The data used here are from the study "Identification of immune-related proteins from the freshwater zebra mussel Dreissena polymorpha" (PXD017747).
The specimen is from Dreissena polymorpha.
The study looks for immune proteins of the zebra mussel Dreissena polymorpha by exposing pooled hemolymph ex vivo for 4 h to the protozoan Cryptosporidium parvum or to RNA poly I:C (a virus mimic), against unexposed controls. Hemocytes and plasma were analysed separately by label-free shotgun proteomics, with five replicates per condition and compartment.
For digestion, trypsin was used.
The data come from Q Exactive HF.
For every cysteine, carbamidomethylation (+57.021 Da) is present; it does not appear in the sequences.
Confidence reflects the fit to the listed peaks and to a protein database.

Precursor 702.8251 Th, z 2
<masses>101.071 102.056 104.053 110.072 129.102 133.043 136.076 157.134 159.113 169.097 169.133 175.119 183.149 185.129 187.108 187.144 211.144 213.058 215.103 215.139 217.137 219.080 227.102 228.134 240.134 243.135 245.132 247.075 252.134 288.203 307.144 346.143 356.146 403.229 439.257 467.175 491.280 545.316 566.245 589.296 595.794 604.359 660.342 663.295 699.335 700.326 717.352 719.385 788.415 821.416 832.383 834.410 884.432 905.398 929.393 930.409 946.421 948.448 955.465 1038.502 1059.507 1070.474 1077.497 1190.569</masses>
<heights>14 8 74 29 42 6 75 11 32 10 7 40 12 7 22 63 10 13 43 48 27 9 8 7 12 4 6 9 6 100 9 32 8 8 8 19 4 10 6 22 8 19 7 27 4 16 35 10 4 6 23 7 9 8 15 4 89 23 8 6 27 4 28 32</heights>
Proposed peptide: VDMINDQGEDIR [very high]
Modifications: none | Calculated monoisotopic mass: 1403.6351 Da | Intensity explained: 48% | Cleavages seen: 9 of 11
Annotated peaks: [(101.07, "Imm-Q"), (102.06, "Imm-E"), (104.05, "Imm-M"), (175.12, "y1"), (187.11, "a2"), (215.10, "b2"), (217.14, "int(MI-CO)"), (219.08, "int(DM-CO)"), (228.13, "int(IN)"), (245.13, "int(MI)"), (247.08, "int(DM)"), (288.20, "y2"), (346.14, "b3"), (403.23, "y3"), (589.30, "y5"), (699.34, "y6-H2O"), (700.33, "y6-NH3"), (717.35, "y6"), (832.38, "y7"), (929.39, "y8-NH3"), (946.42, "y8"), (1059.51, "y9")]
Looks chimeric with: TLLENDDLGMKR, charge 2, m/z 702.86; its peaks: b2 215.14, y4 491.28, y5 604.36, y6 719.39, y7 834.41, y9 1077.50